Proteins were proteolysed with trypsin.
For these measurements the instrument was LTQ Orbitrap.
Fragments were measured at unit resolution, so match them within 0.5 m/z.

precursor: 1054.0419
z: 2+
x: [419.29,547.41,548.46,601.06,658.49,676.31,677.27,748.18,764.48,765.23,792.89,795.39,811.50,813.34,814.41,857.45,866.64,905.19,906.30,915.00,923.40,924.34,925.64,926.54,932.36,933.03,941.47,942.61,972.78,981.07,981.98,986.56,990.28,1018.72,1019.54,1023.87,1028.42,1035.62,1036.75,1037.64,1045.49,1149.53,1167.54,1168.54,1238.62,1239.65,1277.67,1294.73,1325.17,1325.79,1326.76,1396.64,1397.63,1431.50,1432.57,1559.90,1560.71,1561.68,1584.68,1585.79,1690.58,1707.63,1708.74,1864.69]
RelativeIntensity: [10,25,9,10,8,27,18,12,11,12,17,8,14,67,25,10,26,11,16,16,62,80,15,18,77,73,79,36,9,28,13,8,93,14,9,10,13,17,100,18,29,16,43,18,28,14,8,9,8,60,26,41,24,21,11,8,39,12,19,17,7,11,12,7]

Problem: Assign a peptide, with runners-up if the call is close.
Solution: FNNFGMASALIQHEFRPK (0.99)

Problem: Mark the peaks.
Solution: y4 at 547.41; y4 iso1 at 548.46; y5 at 676.31; y13++ or b7-H2O at 764.48; b7-NH3 at 765.23; y14++ at 792.89; y6-H2O at 795.39; y6 at 813.34; y6 iso1 at 814.41; y15++ at 866.64; y7-NH3 at 924.34; b16++ at 932.36; y7 at 941.47; y7 iso1 at 942.61; b11-NH3 or y9-H2O at 1149.53; y9 at 1167.54; y9 iso1 at 1168.54; y10 at 1238.62; y10 iso1 at 1239.65; b12-NH3 at 1277.67; b12 at 1294.73; y11 at 1325.79; y11 iso1 at 1326.76; y12 at 1396.64; y12 iso1 at 1397.63; b13 at 1431.50; b13 iso1 at 1432.57; b14 at 1560.71; b14 iso1 at 1561.68; y14 at 1584.68; y14 iso1 at 1585.79; b15-NH3 at 1690.58; b15 at 1707.63; b15 iso1 at 1708.74

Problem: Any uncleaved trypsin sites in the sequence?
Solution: None were missed.